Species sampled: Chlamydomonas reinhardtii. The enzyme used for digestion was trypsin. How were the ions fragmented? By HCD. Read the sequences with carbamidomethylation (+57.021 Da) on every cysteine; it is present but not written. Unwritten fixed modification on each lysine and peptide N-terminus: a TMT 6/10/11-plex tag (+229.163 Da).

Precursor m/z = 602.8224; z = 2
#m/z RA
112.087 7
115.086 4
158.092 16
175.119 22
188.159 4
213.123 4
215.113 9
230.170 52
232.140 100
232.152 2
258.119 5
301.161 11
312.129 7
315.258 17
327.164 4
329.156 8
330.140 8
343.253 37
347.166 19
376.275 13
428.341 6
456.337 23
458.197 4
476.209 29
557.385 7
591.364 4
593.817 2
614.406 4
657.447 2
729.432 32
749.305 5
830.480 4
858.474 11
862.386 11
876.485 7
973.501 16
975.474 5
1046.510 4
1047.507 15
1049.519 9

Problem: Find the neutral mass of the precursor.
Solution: That works out to 1203.630 Da: (m/z − 1.00728) × 2.

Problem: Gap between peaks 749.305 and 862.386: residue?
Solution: The spacing of 113.081 matches leucine or isoleucine (L/I), whose residue mass is 113.084.

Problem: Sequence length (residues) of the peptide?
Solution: Residue count: 9.

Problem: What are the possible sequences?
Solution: LITGDEN(deam)GR (very high, 99%)

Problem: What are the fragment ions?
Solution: 112.087 = Imm-R-NH3, 158.092 = y1-NH3, 175.119 = y1, 215.113 = y2-NH3, 230.170 = intact tag, 232.140 = y2, 315.258 = a1, 329.156 = y3-H2O, 330.140 = y3-NH3, 343.253 = b1, 347.166 = y3, 428.341 = a2, 456.337 = b2, 458.197 = y4-H2O, 476.209 = y4, 557.385 = b3, 593.817 = precursor-H2O^2+, 614.406 = b4, 729.432 = b5, 749.305 = y7, 830.480 = a6, 858.474 = b6, 862.386 = y8, 973.501 = b7

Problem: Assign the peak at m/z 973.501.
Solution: m/z 973.501 corresponds to b7, i.e. the first 7 residues (LITGDEN), charge 1+.

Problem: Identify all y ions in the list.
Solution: y1, y2, y3, y4, y7 and y8.

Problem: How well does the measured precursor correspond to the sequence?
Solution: Error in ppm: +0.4 (calculated m/z 602.8222).

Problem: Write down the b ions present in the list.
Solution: b1, b2, b3, b4, b5, b6 and b7.